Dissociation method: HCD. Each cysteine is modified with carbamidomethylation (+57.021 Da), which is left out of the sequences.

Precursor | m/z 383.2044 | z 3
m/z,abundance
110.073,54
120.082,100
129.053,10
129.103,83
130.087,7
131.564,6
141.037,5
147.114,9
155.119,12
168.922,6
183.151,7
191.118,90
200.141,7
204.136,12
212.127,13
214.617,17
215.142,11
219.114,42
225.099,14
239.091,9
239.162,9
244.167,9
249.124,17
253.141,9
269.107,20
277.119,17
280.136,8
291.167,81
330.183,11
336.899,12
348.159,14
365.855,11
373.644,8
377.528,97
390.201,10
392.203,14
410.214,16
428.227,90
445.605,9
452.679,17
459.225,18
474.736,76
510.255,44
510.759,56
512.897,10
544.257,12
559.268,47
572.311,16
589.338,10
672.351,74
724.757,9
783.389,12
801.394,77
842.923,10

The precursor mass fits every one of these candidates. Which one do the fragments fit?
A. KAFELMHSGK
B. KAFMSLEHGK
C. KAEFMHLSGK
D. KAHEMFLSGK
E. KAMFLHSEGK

The answer is A, KAFELMHSGK. For the b and y ions, the match counts are 13 for A, 6 for B, 8 for C, 6 for D and 5 for E.

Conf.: firm, 99%
Fragment matches: {"immonium H": 110.073, "immonium F": 120.082, "y(1)-H2O": 129.103, "y(1)-NH3": 130.087, "y(1)": 147.114, "int AF-CO": 191.118, "b(2)": 200.141, "y(2)": 204.136, "y(4)^2+": 214.617, "int AF": 219.114, "int HS": 225.099, "int FE-CO": 249.124, "int MH": 269.107, "int FE": 277.119, "y(5)^2+": 280.136, "y(3)": 291.167, "b(3)-NH3": 330.183, "int AFE": 348.159, "precursor-NH3^3+": 377.528, "int FEL": 390.201, "y(4)-H2O": 410.214, "y(4)": 428.227, "b(4)-NH3": 459.225, "y(8)^2+": 474.736, "y(9)^2+": 510.255, "y(9)^2+ 13C": 510.759, "y(5)": 559.268, "b(5)-NH3": 572.311, "b(5)": 589.338, "y(6)": 672.351, "y(7)-H2O": 783.389, "y(7)": 801.394}